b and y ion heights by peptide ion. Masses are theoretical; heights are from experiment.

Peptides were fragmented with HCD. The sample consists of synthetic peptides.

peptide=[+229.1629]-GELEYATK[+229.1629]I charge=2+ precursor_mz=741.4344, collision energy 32
287.192 : 210 = b1; 416.234 : 779 = b2; 489.360 : 330 = y2; 529.318 : 400 = b3; 590.407 : 480 = y3; 658.361 : 849 = b4; 661.445 : 460 = y4; 675.887 : 999 = b8 2+; 821.424 : 480 = b5; 824.508 : 549 = y5;
892.461 : 360 = b6; 953.551 : 330 = y6; 993.509 : 190 = b7; 1066.635 : 280 = y7; 1195.677 : 150 = y8

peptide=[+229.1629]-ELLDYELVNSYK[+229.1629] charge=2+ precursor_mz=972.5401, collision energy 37
359.213 : 639 = b1; 376.276 : 420 = y1; 472.297 : 500 = b2; 539.339 : 250 = y2; 585.381 : 280 = b3; 626.371 : 280 = y3; 700.408 : 999 = b4; 740.414 : 470 = y4; 839.482 : 260 = y5; 863.471 : 210 = b5;
952.567 : 220 = y6; 992.514 : 629 = b6; 1081.609 : 130 = y7; 1105.598 : 380 = b7; 1204.666 : 200 = b8; 1244.672 : 280 = y8; 1318.709 : 90 = b9; 1359.699 : 160 = y9; 1405.741 : 40 = b10; 1472.783 : 80 = y10;
1568.805 : 30 = b11; 1585.867 : 70 = y11

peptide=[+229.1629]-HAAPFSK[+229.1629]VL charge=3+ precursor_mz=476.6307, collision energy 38
132.102 : 20 = y1; 184.118 : 70 = b1 2+; 219.637 : 200 = b2 2+; 231.170 : 70 = y2; 255.155 : 170 = b3 2+; 303.682 : 40 = b4 2+; 367.229 : 490 = b1; 438.266 : 619 = b2; 460.294 : 30 = y6 2+; 509.303 : 999 = b3;
588.428 : 90 = y3; 599.361 : 90 = b7 2+; 675.460 : 240 = y4; 822.529 : 90 = y5; 919.581 : 40 = y6

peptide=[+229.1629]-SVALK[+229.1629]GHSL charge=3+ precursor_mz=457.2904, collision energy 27
110.071 : 270 = immonium H; 132.102 : 40 = y1; 219.134 : 240 = y2; 356.193 : 60 = y3; 385.740 : 30 = y5 2+; 413.214 : 40 = y4; 416.271 : 30 = b2; 442.282 : 50 = y6 2+; 477.800 : 20 = y7 2+; 479.328 : 440 = b5 2+;
487.308 : 90 = b3; 507.839 : 999 = b6 2+; 576.369 : 470 = b7 2+; 600.392 : 20 = b4; 619.885 : 20 = b8 2+; 770.472 : 10 = y5

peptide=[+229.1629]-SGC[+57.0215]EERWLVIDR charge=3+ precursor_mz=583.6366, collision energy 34
175.119 : 839 = y1; 290.146 : 50 = y2; 374.224 : 30 = b2; 403.230 : 100 = y3; 474.724 : 300 = b6 2+; 479.285 : 220 = y7 2+; 502.298 : 230 = y4; 534.254 : 130 = b3; 543.806 : 759 = y8 2+; 567.764 : 90 = b7 2+;
615.382 : 150 = y5; 624.306 : 220 = b8 2+; 663.297 : 450 = b4; 673.840 : 330 = b9 2+; 730.382 : 140 = b10 2+; 787.895 : 999 = b11 2+; 792.340 : 120 = b5; 801.462 : 180 = y6

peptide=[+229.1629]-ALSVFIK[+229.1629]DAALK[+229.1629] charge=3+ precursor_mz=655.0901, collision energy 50
301.207 : 949 = b1; 376.276 : 400 = y1; 414.291 : 549 = b2; 489.360 : 200 = y2; 501.323 : 999 = b3; 552.363 : 10 = y6 2+; 560.397 : 130 = y3; 600.392 : 500 = b4; 609.405 : 20 = b7 2+; 631.434 : 250 = y4;
666.918 : 120 = b8 2+; 702.437 : 20 = b9 2+; 746.461 : 140 = y5; 747.460 : 430 = b5; 860.544 : 90 = b6

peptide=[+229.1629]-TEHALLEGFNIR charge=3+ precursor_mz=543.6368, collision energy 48
175.119 : 130 = y1; 288.203 : 40 = y2; 299.163 : 619 = b3 2+; 331.218 : 150 = b1; 334.682 : 90 = b4 2+; 368.193 : 20 = y6 2+; 391.224 : 10 = b5 2+; 402.246 : 20 = y3; 460.260 : 999 = b2; 549.314 : 10 = y4;
597.319 : 200 = b3; 606.336 : 110 = y5; 668.357 : 60 = b4; 735.378 : 80 = y6; 848.462 : 60 = y7; 961.547 : 20 = y8

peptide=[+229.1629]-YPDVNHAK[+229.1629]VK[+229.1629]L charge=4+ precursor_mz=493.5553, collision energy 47
132.102 : 10 = y1; 385.266 : 20 = y6 3+; 393.234 : 999 = b1; 473.347 : 160 = y4 2+; 478.245 : 20 = b6 2+; 489.360 : 240 = y2; 490.286 : 30 = b2; 508.865 : 320 = y5 2+; 577.395 : 70 = y6 2+; 588.428 : 130 = y3;
605.313 : 969 = b3; 634.416 : 10 = y7 2+; 704.382 : 100 = b4; 818.425 : 130 = b5

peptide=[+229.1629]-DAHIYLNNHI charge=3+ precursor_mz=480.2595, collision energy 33
132.102 : 70 = y1; 269.161 : 190 = y2; 277.150 : 709 = b3 2+; 333.692 : 240 = b4 2+; 345.197 : 170 = b1; 383.204 : 70 = y3; 415.224 : 250 = b5 2+; 416.234 : 390 = b2; 471.766 : 100 = b6 2+; 497.247 : 130 = y4;
528.787 : 160 = b7 2+; 553.293 : 999 = b3; 585.809 : 160 = b8 2+; 610.331 : 200 = y5; 666.377 : 150 = b4; 773.394 : 280 = y6; 886.478 : 60 = y7